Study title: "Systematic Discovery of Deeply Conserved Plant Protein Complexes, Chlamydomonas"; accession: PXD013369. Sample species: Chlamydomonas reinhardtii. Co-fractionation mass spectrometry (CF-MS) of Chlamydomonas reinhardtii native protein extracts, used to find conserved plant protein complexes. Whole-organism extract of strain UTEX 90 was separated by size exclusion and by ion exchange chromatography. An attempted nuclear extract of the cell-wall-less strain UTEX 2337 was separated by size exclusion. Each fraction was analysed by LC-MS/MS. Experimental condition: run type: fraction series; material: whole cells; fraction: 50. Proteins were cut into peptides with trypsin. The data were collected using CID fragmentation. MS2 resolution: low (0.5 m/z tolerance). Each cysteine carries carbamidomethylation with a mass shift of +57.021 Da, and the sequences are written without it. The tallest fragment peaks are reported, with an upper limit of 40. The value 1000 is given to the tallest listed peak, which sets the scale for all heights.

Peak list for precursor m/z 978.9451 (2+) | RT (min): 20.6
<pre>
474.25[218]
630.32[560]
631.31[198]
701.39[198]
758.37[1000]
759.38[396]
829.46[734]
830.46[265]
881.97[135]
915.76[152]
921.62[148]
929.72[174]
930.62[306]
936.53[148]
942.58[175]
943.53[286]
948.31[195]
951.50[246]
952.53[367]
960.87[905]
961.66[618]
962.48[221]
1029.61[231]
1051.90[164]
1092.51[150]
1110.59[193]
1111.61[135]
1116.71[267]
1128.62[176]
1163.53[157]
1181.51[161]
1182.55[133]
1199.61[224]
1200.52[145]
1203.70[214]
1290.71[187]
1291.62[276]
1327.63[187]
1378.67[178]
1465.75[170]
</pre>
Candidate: GSSSSSSSSSSSLAGAGVNAGGR (strong, 90%)
Molecular formula: C73H125N27O36
Precursor mass error: -1.2 ppm
Backbone bonds with an ion: 10 of 22
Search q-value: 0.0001
Protein's organism: Chlamydomonas reinhardtii
Stretches of unproven order: G1-S8, G17-V18, N19-R23
Ion assignments: y9 at 758.37 | y10 at 829.46 | y7 at 630.32 | y9 iso1 at 759.38 | y13 at 1116.71 | y10 iso1 at 830.46 | y12 at 1029.61 | b14 at 1199.61 | y5 at 474.25 | y14 at 1203.70 | y7 iso1 at 631.31 | y8 at 701.39 | b13-H2O at 1110.59 | y15 at 1290.71 | b16 at 1327.63 | b13 at 1128.62 | y11 at 942.58 | b18-H2O at 1465.75 | b14-H2O at 1181.51 | b14 iso1 at 1200.52 | b13-H2O iso1 at 1111.61 | b14-H2O iso1 at 1182.55